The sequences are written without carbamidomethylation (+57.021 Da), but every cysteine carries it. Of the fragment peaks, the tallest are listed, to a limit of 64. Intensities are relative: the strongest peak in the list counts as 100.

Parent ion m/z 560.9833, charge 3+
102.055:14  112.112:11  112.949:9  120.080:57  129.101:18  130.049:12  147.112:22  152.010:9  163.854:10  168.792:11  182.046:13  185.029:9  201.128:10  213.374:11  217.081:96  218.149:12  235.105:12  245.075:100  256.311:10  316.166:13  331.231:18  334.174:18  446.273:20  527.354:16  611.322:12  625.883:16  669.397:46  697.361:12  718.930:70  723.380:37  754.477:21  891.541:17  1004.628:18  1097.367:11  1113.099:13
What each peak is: 102.055 (imm E), 120.080 (imm F), 129.101 (y1-H2O), 147.112 (y1), 217.081 (a2), 218.149 (y2), 235.105 (internal SF), 245.075 (b2), 316.166 (internal VSF-H2O), 331.231 (y3), 334.174 (internal VSF), 446.273 (y8^2), 527.354 (y5), 625.883 (y11^2), 669.397 (y12^2), 718.930 (y13^2), 723.380 (b13-H2O^2), 754.477 (y7), 891.541 (y8), 1004.628 (y9)
Candidate sequences:
- N(deam)EVSFVIHNLPVLAK (0.99)
Molecular formula: C78H125N19O22
Monoisotopic mass: 1679.9247 Da
Precursor error: +2.0 ppm
Bonds covered: 10 of 14
Taxon: Homo sapiens
Residues whose order the peaks leave open: N1-E2, F5-V6, N9-L10, P11-V12

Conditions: The sample derives from Homo sapiens. The sample: fraction: 05. Digest: trypsin. Fragmented using HCD.